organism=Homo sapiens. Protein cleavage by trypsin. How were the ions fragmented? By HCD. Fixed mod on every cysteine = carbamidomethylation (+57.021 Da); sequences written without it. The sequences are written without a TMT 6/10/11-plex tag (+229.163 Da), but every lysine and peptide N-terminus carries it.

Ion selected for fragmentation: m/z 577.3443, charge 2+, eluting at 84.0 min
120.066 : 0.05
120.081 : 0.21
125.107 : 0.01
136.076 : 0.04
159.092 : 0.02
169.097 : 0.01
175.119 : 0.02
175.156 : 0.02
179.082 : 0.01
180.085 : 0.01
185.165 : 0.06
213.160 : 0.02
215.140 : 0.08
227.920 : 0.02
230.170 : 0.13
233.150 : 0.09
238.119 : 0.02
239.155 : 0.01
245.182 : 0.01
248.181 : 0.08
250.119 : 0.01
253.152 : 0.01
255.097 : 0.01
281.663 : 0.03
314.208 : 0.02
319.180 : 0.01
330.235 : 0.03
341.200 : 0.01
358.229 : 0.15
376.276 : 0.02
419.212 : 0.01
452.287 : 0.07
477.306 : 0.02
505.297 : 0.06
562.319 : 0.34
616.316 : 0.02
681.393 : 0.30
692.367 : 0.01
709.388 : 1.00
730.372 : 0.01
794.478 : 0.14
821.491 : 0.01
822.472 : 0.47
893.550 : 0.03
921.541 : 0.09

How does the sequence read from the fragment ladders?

A precursor at m/z 577.3443 with charge 2+ means a neutral mass of 1152.674 Da.

Start at 1.007 (a proton) and follow the b series from the N-terminus:
b1 358.229: +357.222 = Q with the terminal +229.16
b2 505.297: +147.068 = F
b3 562.319: +57.022 = G
b4 709.388: +147.069 = F
b5 822.472: +113.084 = L/I
b6 921.541: +99.069 = V
Delta mass, final b ion to full peptide (MH+ minus water): 214.13 = a gap that fits L/I + T (order open)

Result: QFGFLV[gap 214.13], incomplete where a mass is shown. I and L are not distinguished.

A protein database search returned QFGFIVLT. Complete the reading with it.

Gap 214.13 -> LT (214.132)
The whole peptide comes to 1152.675 Da, against 1152.674 measured.

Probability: 99%
Matched peaks:
* 120.066 = y1
* 120.081 = F immonium
* 185.165 = int IV-CO
* 213.160 = int IV
* 215.140 = y2-H2O
* 230.170 = cleaved tag
* 233.150 = y2
* 314.208 = y3-H2O
* 330.235 = a1
* 358.229 = b1
* 477.306 = a2
* 505.297 = b2
* 562.319 = b3
* 681.393 = a4
* 692.367 = b4-NH3
* 709.388 = b4
* 794.478 = a5
* 822.472 = b5
* 893.550 = a6
* 921.541 = b6